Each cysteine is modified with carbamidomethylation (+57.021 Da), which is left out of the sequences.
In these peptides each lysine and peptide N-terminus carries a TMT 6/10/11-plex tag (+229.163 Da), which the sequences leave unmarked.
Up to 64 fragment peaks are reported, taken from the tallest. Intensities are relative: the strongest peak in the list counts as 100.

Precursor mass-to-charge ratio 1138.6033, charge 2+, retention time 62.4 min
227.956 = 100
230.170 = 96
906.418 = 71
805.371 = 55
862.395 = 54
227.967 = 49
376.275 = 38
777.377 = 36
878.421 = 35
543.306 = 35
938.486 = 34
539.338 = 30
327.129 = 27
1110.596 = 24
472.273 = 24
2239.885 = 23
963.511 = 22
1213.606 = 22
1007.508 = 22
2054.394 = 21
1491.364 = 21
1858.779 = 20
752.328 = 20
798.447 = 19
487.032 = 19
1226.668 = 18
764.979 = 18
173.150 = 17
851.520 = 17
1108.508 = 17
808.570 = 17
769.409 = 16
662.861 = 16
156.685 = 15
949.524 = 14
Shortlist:
#1 GANAVGYTSYPDNVVYK (prob. 99%)
Formula: C98[13C]8H160N22[15N]2O31
Monoisotopic mass: 2275.1890 Da
Precursor error: +1.3 ppm
Intensity explained: 32%
Bonds covered: 8 of 16
Precursor neutral mass: 2275.192 Da
Order taken from the database: G1-N3, V5-T8, P11-D12, N13-V15
Fragment ions:
  376.275 y1
  539.338 y2
  851.520 y5
  1226.668 y8
  472.273 b3
  543.306 b4
  963.511 b8
  1213.606 b10
  949.524 y6-NH3
  327.129 int. PDN
  230.170 whole tag

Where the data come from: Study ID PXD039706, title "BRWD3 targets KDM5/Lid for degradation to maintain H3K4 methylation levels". Sample: Drosophila melanogaster. Experimental condition: material: embryos; time: 18-24 h after egg laying; extract: anti-HA immunoprecipitation; mixed conditions: BRWD3-HA IP and Oregon-R control IP, 3 replicates each. Proteins were subjected to digestion with trypsin. Spectra from Orbitrap Fusion, fragmentation method HCD.